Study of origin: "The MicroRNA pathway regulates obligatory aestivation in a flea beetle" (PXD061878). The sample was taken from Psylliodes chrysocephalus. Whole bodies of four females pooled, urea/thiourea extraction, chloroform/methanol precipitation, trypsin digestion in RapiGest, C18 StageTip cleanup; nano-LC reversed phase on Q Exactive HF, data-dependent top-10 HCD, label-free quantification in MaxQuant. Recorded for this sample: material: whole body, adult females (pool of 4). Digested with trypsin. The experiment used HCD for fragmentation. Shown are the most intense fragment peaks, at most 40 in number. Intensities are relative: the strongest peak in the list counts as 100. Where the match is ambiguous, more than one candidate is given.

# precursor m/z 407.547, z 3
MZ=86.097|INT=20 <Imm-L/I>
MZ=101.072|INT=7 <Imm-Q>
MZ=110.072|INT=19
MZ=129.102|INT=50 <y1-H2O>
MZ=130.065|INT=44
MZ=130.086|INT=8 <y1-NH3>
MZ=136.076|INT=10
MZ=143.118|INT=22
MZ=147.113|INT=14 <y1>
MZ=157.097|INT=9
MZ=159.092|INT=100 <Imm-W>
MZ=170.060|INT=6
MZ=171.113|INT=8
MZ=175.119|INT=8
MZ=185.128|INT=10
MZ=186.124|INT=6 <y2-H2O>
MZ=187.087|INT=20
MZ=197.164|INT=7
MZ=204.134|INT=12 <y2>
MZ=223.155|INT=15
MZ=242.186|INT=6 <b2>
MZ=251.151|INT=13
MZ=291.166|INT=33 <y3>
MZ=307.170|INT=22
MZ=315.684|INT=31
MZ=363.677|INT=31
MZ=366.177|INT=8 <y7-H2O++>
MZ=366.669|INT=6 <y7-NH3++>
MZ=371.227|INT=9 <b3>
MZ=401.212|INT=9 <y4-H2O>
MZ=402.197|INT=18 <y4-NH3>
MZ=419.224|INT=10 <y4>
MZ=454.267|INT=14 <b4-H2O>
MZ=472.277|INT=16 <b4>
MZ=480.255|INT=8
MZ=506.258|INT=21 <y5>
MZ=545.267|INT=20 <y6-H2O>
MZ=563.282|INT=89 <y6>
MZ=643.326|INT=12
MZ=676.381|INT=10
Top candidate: KIETWGSQSGK
Estimated confidence: 0.99
PTMs: none; Molecular formula: C53H85N15O18; Cleavages seen: 9 of 10; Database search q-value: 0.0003; Protein match: Peptidyl-prolyl cis-trans isomerase (PSYICH_LOCUS8913, A0A9P0D042); Position in protein: 182-192; Measured neutral mass: 1219.619 Da; Residues whose order the peaks leave open: K1-I2